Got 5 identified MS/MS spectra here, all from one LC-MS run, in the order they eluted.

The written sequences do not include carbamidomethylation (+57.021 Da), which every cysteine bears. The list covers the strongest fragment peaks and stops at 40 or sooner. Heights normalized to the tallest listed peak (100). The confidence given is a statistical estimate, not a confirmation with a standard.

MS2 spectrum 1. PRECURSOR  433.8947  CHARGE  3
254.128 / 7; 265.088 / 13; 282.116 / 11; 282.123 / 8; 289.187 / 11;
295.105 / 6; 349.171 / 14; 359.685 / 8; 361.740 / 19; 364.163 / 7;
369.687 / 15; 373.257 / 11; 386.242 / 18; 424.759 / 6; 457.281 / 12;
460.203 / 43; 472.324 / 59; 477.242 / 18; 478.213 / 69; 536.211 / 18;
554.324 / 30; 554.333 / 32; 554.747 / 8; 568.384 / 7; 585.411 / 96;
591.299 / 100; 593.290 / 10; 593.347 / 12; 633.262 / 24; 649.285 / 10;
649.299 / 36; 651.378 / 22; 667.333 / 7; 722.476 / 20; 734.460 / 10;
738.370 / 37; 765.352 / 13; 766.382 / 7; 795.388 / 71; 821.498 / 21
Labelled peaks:
y(3) 289.187
y(4) 386.242
y(5) 457.281
y(6) 554.333
y(7) 651.378
b(5) 536.211
b(6) 649.299
Top candidate: GDPHELPPAPAAK (99%)
Elemental formula: C58H90N16O18
Share of listed intensity explained: 16%

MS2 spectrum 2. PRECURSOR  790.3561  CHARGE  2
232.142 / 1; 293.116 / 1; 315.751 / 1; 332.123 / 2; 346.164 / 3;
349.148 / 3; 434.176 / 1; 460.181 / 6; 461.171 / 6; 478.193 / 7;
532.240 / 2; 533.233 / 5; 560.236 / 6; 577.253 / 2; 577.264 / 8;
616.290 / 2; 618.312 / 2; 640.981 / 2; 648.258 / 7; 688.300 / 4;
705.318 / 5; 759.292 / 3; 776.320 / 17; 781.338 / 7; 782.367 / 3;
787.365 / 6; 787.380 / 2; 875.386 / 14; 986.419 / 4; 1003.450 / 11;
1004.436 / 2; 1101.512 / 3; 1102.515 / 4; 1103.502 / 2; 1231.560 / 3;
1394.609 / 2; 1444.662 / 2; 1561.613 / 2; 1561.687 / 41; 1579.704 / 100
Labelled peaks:
y(2) 232.142
y(5) 533.233
y(6) 648.258
y(7) 776.320
y(8) 875.386
y(9) 1003.450
y(10) 1102.515
y(11) 1231.560
y(11)++ 616.290
y(12) 1394.609
b(3) 349.148
b(4) 478.193
b(5) 577.264
b(6) 705.318
y(7)-NH3 759.292
y(9)-NH3 986.419
b(3)-NH3 332.123
b(4)-H2O 460.181
b(4)-NH3 461.171
b(5)-NH3 560.236
b(6)-NH3 688.300
b(7)-NH3 787.365
prec-H2O++ 781.338
prec 1579.704
int. YE 293.116
Top candidate: QGYEVQVQDGEDGR (99%)
Elemental formula: C64H98N20O27
Share of listed intensity explained: 77%

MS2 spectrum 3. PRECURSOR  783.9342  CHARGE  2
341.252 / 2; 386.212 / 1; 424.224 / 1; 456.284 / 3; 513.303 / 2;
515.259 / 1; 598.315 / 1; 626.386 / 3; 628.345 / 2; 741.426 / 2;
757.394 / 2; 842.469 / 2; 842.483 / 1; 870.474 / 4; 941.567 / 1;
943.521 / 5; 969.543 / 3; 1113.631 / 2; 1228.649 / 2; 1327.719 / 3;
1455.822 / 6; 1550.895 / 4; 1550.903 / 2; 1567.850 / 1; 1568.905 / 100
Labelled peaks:
y(3) 424.224
y(6) 757.394
y(7) 870.474
y(8) 969.543
b(6) 598.315
Top candidate: LAEQGVVIYGINYK (90%)
Elemental formula: C73H115N17O21
Share of listed intensity explained: 7%

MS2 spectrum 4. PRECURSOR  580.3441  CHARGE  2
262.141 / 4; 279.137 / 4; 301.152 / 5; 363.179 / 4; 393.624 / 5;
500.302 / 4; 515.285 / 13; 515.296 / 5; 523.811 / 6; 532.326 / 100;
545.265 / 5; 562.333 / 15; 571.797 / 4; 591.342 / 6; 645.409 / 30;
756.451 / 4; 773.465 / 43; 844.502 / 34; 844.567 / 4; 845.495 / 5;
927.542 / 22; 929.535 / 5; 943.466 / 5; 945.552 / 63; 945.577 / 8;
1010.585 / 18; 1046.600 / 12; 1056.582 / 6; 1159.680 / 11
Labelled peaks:
y(4) 532.326
y(5) 645.409
y(6) 773.465
y(7) 844.502
y(8) 945.552
y(9) 1046.600
y(9)++ 523.811
b(5) 515.285
y(4)-NH3 515.296
y(6)-NH3 756.451
y(8)-H2O 927.542
prec 1159.680
int. TAQ 301.152
Top candidate: ITTAQIPFLR (99%)
Elemental formula: C54H90N14O14
Share of listed intensity explained: 78%

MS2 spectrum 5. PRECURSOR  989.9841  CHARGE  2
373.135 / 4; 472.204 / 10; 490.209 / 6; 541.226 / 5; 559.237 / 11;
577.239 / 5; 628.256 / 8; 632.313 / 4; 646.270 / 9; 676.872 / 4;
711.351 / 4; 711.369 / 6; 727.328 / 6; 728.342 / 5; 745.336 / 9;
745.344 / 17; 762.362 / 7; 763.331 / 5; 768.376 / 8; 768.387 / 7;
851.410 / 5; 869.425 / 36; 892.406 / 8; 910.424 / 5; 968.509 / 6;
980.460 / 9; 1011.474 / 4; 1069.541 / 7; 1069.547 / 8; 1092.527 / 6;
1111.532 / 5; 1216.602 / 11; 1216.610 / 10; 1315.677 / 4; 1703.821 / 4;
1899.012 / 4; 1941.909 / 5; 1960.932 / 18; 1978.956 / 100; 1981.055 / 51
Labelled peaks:
y(6) 711.351
y(7) 768.376
y(8) 869.425
y(9) 968.509
y(10) 1069.541
y(11) 1216.610
y(12) 1315.677
b(5) 490.209
b(6) 577.239
b(9) 910.424
b(10) 1011.474
y(8)-H2O 851.410
b(4)-H2O 373.135
b(5)-H2O 472.204
b(6)-H2O 559.237
b(7)-H2O 646.270
b(8)-H2O 745.336
b(9)-H2O 892.406
b(11)-H2O 1092.527
prec 1978.956
Top candidate: ESSSVSSVFTVTGFNFAGR (99%)
Elemental formula: C87H131N23O30
Share of listed intensity explained: 58%

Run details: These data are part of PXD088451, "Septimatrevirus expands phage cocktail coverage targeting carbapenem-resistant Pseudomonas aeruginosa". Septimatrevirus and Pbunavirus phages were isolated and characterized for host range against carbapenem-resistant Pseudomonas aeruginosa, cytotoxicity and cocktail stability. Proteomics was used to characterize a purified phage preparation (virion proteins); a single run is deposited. Proteolysis was carried out with trypsin. MS used: timsTOF HT.